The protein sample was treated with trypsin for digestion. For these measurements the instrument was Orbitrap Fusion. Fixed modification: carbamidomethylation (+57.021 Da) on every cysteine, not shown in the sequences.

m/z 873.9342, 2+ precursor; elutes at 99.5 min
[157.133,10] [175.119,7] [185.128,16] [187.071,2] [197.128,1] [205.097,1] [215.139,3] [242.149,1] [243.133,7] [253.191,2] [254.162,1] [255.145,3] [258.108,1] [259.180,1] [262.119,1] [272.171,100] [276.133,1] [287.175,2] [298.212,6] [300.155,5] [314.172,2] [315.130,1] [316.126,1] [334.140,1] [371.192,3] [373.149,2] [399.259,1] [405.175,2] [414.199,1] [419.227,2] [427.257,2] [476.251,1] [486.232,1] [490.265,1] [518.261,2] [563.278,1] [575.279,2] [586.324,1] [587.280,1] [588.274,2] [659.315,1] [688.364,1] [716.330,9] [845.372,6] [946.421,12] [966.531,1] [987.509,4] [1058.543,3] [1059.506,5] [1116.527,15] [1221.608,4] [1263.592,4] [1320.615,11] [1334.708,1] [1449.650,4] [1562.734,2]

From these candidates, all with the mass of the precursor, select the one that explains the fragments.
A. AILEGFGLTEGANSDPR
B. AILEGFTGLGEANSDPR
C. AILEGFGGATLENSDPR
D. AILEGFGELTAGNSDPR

Answer: A, AILEGFGLTEGANSDPR. Number of matched b and y ions: 17 for A, 13 for B, 13 for C and 14 for D.

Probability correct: 0.99
Interpreted peaks: 175.119 (y1); 272.171 (y2); 588.274 (y5); 659.315 (y6); 716.330 (y7); 845.372 (y8); 946.421 (y9); 1059.506 (y10); 1116.527 (y11); 1263.592 (y12); 1320.615 (y13); 1449.650 (y14); 1562.734 (y15); 185.128 (b2); 298.212 (b3); 427.257 (b4); 688.364 (b7); 254.162 (y2-H2O); 255.145 (y2-NH3); 157.133 (a2); 399.259 (a4); 187.071 (internal-EG); 197.128 (internal-LT-H2O); 205.097 (internal-GF); 215.139 (internal-LT); 243.133 (internal-LE); 258.108 (internal-EGA); 262.119 (internal-GFG); 300.155 (internal-LEG); 334.140 (internal-EGF); 419.227 (internal-FGLT)
Likely also present: AGADVIYAPLVDADTTR (2+, m/z 874.45): 315.130 (b4); 414.199 (b5); 563.278 (y5); 987.509 (y9); 1058.543 (y10); 1221.608 (y11)